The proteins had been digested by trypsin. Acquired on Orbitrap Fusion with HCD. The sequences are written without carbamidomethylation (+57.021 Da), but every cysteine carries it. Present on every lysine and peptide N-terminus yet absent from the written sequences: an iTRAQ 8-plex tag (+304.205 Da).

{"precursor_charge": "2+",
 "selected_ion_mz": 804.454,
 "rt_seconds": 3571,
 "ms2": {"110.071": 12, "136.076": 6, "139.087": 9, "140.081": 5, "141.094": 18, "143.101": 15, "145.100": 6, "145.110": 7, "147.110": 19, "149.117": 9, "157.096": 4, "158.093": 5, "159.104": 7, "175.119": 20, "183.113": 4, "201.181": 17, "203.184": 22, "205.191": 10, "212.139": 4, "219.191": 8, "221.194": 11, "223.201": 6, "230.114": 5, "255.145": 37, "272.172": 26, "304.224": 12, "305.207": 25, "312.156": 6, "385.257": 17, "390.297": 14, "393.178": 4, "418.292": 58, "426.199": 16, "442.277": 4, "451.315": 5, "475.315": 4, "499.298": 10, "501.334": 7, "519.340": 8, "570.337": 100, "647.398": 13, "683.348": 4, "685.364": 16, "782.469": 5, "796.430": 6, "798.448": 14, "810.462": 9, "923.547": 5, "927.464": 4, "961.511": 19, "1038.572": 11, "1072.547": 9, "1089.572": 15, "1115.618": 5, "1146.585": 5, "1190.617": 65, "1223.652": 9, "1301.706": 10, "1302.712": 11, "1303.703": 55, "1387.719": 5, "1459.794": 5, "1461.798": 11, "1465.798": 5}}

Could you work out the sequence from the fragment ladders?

Precursor m/z = 804.454, charge = 2+, neutral mass = 1606.893 Da.

Reading from the C-terminal end, the y series starts at water plus a proton (19.018):
y1 175.119: +156.101 = R
y2 272.172: +97.053 = P
y3 385.257: +113.085 = L/I
y4 442.277: +57.020 = G
y5 499.298: +57.021 = G
y6 570.337: +71.039 = A
y7 685.364: +115.027 = D
y8 798.448: +113.084 = L/I
y9 961.511: +163.063 = Y
y10 1089.572: +128.061 = Q
y11 1190.617: +101.045 = T
Delta (MH+ - last y): 417.28 = L/I with the terminal +304.21

b ladder, read from the N-terminal end, beginning with a proton (1.007):
b1 418.292: +417.285 = L/I with the terminal +304.21
b2 519.340: +101.048 = T
b3 647.398: +128.058 = Q
b4 810.462: +163.064 = Y
b5 923.547: +113.085 = L/I
b6 1038.572: +115.025 = D
b? 1223.652: +185.080 = perhaps A + N, or G + Q (order unknown)
Beyond the last b ion, up to the whole peptide (MH+, less water): 366.24 = unidentified residues

Calculated mass 1606.899 Da; matched peptide ITQYLDAGGIPR. Telling L from I takes more than these masses.

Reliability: near certain
Annotation: Imm-Y = 136.076, y(1)-17 = 158.093, y(1) = 175.119, int. TQ = 230.114, y(2)-17 = 255.145, y(2) = 272.172, y(3) = 385.257, a(1) = 390.297, int. TQY = 393.178, b(1) = 418.292, y(4) = 442.277, y(5) = 499.298, b(2)-18 = 501.334, b(2) = 519.340, y(6) = 570.337, b(3) = 647.398, y(7) = 685.364, a(4) = 782.469, y(8) = 798.448, b(4) = 810.462, b(5) = 923.547, y(9) = 961.511, b(6) = 1038.572, y(10)-17 = 1072.547, y(10) = 1089.572, y(11) = 1190.617, b(9) = 1223.652